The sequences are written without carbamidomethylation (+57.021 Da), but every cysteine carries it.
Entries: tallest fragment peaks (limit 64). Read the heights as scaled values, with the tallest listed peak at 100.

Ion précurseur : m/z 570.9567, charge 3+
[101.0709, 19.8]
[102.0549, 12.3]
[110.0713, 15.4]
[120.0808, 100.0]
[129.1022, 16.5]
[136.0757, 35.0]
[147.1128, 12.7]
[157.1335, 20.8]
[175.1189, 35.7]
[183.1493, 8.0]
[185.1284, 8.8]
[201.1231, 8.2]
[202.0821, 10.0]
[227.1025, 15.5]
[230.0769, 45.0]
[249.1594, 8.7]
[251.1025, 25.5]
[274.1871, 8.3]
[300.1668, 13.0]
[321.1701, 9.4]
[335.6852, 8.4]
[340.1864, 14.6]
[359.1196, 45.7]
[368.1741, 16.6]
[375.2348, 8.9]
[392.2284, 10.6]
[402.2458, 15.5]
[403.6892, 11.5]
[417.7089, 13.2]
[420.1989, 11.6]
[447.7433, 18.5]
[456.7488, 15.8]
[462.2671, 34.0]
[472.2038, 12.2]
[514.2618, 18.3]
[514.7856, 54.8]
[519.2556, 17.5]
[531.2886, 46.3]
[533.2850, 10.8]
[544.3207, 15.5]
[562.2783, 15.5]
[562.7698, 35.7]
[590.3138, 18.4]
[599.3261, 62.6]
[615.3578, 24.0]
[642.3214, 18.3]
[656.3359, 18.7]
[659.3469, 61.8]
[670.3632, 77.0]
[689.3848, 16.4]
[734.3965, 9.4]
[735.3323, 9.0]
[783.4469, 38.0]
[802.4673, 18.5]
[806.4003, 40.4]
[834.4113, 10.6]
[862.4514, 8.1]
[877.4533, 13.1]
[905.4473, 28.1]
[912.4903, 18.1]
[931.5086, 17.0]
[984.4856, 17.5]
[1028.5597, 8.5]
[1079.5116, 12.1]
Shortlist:
#1 VPGGHALSDAFQEQVR: 99%
Modified residues: none | Calculated monoisotopic mass: 1709.8485 Da | Error: -0.2 ppm | Backbone bonds with an ion: 8 of 15 | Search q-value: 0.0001
Annotation: 120.0808 Imm-F, 659.3469 y5+, 531.2886 y4+, 175.1189 y1+, 905.4473 b10+, 101.0709 Imm-Q, 642.3214 y5-NH3+, 514.2618 y4-NH3+, 402.2458 y3+, 110.0713 Imm-H, 417.7089 b9++, 877.4533 y7+, 102.0549 Imm-E, 1079.5116 y9+, 420.1989 internal PGGHA, 533.2850 internal PGGHAL, 834.4113 b9+, 321.1701 y5-H2O++, 274.1871 y2+

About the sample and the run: For digestion, trypsin was used. Fragmentation: HCD; instrument: Orbitrap Exploris 480.